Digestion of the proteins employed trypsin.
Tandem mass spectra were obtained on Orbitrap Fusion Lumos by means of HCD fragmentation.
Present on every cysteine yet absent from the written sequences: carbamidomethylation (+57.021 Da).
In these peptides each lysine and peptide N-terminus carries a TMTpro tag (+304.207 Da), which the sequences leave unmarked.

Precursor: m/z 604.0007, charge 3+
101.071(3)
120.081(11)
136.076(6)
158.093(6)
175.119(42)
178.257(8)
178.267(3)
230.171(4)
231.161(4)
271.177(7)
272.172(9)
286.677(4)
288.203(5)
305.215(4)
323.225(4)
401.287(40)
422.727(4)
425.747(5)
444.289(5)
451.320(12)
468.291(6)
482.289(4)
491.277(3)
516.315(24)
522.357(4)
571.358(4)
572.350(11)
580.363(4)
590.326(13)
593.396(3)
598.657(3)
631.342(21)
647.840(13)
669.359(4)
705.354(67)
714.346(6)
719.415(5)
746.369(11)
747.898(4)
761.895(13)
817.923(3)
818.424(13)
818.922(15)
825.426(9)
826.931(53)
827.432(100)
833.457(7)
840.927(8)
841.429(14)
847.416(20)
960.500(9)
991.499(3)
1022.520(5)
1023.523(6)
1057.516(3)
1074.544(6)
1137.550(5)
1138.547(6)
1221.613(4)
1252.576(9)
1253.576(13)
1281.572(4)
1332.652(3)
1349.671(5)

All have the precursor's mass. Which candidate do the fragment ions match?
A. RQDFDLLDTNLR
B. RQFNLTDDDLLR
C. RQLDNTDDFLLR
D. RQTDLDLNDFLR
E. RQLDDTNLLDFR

(B)

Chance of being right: 99%
Marked peaks:
101.071 → immonium Q
120.081 → immonium F
158.093 → y1-NH3
175.119 → y1
231.161 → b1++
271.177 → y2-NH3
286.677 → b2-NH3++
288.203 → y2
305.215 → cleaved tag
401.287 → y3
425.747 → b4++
482.289 → b5++
516.315 → y4
572.350 → b2-NH3
590.326 → b7++
631.342 → y5
647.840 → b8++
705.354 → b9++
719.415 → b3-NH3
746.369 → y6
761.895 → b10++
833.457 → b4-NH3
847.416 → y7
960.500 → y8
1057.516 → y9-NH3
1074.544 → y9
1221.613 → y10
1332.652 → y11-NH3
1349.671 → y11